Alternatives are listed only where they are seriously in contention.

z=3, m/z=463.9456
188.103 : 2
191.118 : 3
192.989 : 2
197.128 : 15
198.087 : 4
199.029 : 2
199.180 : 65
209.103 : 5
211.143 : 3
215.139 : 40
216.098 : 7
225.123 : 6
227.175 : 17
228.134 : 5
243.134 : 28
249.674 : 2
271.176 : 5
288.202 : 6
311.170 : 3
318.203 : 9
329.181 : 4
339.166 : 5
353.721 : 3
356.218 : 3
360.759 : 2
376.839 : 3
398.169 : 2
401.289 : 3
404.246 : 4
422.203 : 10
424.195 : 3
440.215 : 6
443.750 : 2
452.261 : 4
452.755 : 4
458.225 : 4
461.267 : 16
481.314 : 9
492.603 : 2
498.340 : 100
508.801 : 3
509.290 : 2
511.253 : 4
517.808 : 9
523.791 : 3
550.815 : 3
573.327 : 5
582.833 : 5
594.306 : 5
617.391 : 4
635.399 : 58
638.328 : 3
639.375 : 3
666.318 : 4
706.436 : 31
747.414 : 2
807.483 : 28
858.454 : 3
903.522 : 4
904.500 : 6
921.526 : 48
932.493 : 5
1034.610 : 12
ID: ILEINTAHPIIR
Certainty: secure, 99%
Not ruled out: none
Modifications: none | Calculated monoisotopic mass: 1388.8140 Da | Error: +0.7 ppm | Cleavages seen: 9 of 11 | Protein: Chaperone protein HtpG (htpG, Q8KE61) | Organism: Chlorobaculum tepidum | Stretches of unproven order: I11-R12
Annotation: {"internal-NT-CO": 188.103, "internal-NT-H2O": 198.087, "a2": 199.180, "internal-AH": 209.103, "internal-PI": 211.143, "internal-LE-CO": 215.139, "internal-NT": 216.098, "internal-LE-H2O": 225.123, "b2": 227.175, "internal-IN": 228.134, "internal-LE": 243.134, "y4(2+)": 249.674, "y2-NH3": 271.176, "y2": 288.202, "internal-INT-H2O": 311.170, "y5(2+)": 318.203, "internal-INT": 329.181, "y6(2+)": 353.721, "b3": 356.218, "y3": 401.289, "y7(2+)": 404.246, "internal-NTAH": 424.195, "y8-H2O(2+)": 452.261, "y8-NH3(2+)": 452.755, "internal-EINT": 458.225, "y8(2+)": 461.267, "y4-NH3": 481.314, "y4": 498.340, "y9-H2O(2+)": 508.801, "y9(2+)": 517.808, "y10-H2O(2+)": 573.327, "y5": 635.399, "y6": 706.436, "y7": 807.483, "y8-H2O": 903.522, "y8-NH3": 904.500, "y8": 921.526, "y9": 1034.610}

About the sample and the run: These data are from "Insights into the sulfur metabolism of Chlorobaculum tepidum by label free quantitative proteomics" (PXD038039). The biological source of the sample is Chlorobaculum tepidum TLS. Recorded for this sample: material: whole cell lysate; time: 20 hours post incubation. Digest: trypsin. MS/MS fragmentation: HCD.